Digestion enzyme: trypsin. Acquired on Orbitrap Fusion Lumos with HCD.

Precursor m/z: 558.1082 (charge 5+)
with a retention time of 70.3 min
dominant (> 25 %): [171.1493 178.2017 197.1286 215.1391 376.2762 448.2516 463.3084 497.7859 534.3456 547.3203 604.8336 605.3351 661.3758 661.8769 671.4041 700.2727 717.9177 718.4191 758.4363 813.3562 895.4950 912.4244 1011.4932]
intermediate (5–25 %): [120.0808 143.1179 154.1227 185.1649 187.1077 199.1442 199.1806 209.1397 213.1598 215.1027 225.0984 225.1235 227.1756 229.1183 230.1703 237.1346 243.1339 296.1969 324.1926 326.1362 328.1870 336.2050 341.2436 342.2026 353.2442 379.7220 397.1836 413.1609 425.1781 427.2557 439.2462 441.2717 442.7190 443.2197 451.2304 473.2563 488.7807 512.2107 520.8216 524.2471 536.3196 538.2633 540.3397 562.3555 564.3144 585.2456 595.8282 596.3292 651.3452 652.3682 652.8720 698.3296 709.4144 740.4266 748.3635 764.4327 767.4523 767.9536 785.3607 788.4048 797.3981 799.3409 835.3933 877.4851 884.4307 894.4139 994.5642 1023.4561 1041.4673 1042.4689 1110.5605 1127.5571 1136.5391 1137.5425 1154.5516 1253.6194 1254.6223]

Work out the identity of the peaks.
- int VV-CO, 171.1493
- int LV-CO, 185.1649
- int VD-CO, 187.1077
- int VV, 199.1442
- int LL-CO, 199.1806
- int VH-CO, 209.1397
- int LV, 213.1598
- int VD, 215.1027
- a2, 215.1391
- int HS, 225.0984
- b2-H2O, 225.1235
- int LL, 227.1756
- int LD, 229.1183
- cleaved tag, 230.1703
- int VH, 237.1346
- b2, 243.1339
- b3-H2O, 324.1926
- int LVD, 328.1870
- y4^2, 336.2050
- b3, 342.2026
- y1, 376.2762
- y5^2, 379.7220
- int TAHS, 397.1836
- int HSMG, 413.1609
- int DTAH, 425.1781
- int LDVV, 427.2557
- y6-H2O^2, 439.2462
- int VLLD, 441.2717
- y6^2, 448.2516
- int DVVH, 451.2304
- y2, 463.3084
- y7-H2O^2, 488.7807
- y7^2, 497.7859
- y3, 534.3456
- y8^2, 547.3203
- y9-H2O^2, 595.8282
- y9-H2O^2 iso1, 596.3292
- y9^2, 604.8336
- y9^2 iso1, 605.3351
- y10-H2O^2, 652.3682
- y10^2, 661.3758
- y10^2 iso1, 661.8769
- y4, 671.4041
- y11^2, 717.9177
- y11^2 iso1, 718.4191
- y5-H2O, 740.4266
- b7-H2O, 748.3635
- y5, 758.4363
- y12^2, 767.4523
- y12^2 iso1, 767.9536
- b8-H2O, 835.3933
- y6-H2O, 877.4851
- y6, 895.4950
- y7, 994.5642
- b10-H2O, 1023.4561
- b10, 1041.4673
- b10 iso1, 1042.4689
- b11-H2O, 1136.5391
- b11-H2O iso1, 1137.5425
- b11, 1154.5516
- b12, 1253.6194
- b12 iso1, 1254.6223

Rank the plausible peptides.
ELVDTAHSMGIVVLLDVVHSHASK(tmt), probability 0.99

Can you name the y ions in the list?
y1, y2, y3, y4, y5, y6, y7, y8, y9, y10, y11 and y12.

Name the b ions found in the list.
b2, b3, b10, b11 and b12.

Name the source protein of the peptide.
1,4-alpha-glucan-branching enzyme (Gbe1, Q9D6Y9), residues 271 to 294 (other genes whose proteins hold it: 1).